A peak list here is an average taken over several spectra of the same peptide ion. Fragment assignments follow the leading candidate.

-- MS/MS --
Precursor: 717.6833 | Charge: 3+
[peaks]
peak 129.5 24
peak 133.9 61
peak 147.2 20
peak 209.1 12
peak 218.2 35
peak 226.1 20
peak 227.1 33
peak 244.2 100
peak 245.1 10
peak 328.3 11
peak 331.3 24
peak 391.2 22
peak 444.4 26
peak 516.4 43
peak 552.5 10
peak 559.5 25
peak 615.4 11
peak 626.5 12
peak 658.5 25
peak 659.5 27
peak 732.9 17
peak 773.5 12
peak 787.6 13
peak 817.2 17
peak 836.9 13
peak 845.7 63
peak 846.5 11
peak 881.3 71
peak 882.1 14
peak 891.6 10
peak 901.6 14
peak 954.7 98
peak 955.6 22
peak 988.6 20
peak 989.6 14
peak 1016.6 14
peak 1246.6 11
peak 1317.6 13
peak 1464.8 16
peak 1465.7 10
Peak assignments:
m/z 147.2: y1 +K
m/z 218.2: y2 +A
m/z 331.3: y3 +L
m/z 444.4: y4 +L
m/z 559.5: y5 +D
m/z 658.5: y6 +V
m/z 787.6: y7 +E
m/z 901.6: y8 +N
m/z 988.6: y9 +S
m/z 817.2: y14(2+)
m/z 845.7: y15(2+) +G
m/z 881.3: y16(2+) +A
m/z 954.7: y17(2+) +F
m/z 244.2: b2 +DQ
m/z 391.2: b3 +F
m/z 1016.6: b9
m/z 226.1: b2-H2O
m/z 227.1: b2-NH3
m/z 989.6: y9+i
First choice: DQFAGPRDEFSNEVDLLAK, probability 99%
Formula: C94H143N25O33
Calculated monoisotopic mass: 2150.0280 Da
Explained intensity: 64%
Residues the ladder does not order: D1-Q2, P6-E9

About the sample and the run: The origin of the sample is Zea mays. The method of fragmentation was HCD. Expect fragment mass errors of up to 0.5 m/z.